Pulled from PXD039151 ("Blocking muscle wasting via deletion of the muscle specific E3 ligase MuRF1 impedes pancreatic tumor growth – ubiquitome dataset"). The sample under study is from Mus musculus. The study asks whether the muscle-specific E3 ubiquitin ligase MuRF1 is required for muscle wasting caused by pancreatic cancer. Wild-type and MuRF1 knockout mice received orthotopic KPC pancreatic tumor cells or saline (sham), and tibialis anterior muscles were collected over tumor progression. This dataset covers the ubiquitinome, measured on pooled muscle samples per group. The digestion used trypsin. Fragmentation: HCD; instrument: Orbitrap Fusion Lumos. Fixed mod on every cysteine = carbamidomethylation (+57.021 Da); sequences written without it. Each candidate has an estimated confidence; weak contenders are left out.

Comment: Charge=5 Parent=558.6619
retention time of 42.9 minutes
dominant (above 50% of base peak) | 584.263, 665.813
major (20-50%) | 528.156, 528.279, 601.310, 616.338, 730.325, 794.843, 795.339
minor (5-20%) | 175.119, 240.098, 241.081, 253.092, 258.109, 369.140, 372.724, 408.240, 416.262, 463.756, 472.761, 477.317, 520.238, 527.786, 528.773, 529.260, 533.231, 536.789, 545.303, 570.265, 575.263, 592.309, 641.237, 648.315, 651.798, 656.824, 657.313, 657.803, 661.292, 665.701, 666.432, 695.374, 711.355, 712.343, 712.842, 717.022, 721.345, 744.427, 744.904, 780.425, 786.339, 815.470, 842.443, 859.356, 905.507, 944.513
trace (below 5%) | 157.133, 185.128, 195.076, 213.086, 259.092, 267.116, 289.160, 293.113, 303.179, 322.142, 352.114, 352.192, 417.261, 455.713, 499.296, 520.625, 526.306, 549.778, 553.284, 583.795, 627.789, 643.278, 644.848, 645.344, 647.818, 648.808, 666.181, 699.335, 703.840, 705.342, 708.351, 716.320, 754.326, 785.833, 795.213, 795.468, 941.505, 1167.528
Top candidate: HDCDLLREQYEEEQEAKAELQR
Probability: 99%
PTMs: only the fixed ones | Elemental formula: C115H181N35O44S | Theoretical neutral mass: 2788.2722 Da | Explained intensity: 60% | Bond coverage: 18 of 21 | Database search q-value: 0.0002 | Stretches of unproven order: H1-D2, C3-D4, Y10-E11
Marked peaks: b9^2+ at 584.263; b11^2+ at 730.325; y4-17 at 528.279; b4 at 528.156; y5 at 616.338; b12^2+ M+1 at 795.339; y10^2+ at 601.310; b12^2+ at 794.843; y9^2+ at 536.789; y11-18^2+ at 656.824; y7 at 815.470; y6 at 744.427; y11-17^2+ at 657.313; y9-18^2+ at 527.786; y8-18^2+ at 463.756; y12-18^2+ at 721.345; y10-18^2+ at 592.309; y4 at 545.303; y17^3+ at 717.022; b2 at 253.092; y3 at 416.262; y7^2+ at 408.240; b5 at 641.237; int(EE-18) at 241.081; y8^2+ at 472.761; b8^2+ at 520.238; y8 at 944.513; int(EQ) at 258.109; b13^2+ at 859.356; int(EQ-18) at 240.098; b9-18^2+ at 575.263; y6^2+ at 372.724; y1 at 175.119; b12-17^2+ at 786.339; y2 at 303.179; b9 at 1167.528; int(EE) at 259.092; b12-18^2+ at 785.833; b7^2+ at 455.713; int(YE) at 293.113; b6 at 754.326
Probably co-isolated: HILIYSDVAQEDGGR (3+), giving y3 at 289.160; b4 at 477.317; y5 at 533.231; y6 at 661.292; b7 at 842.443; b8 at 941.505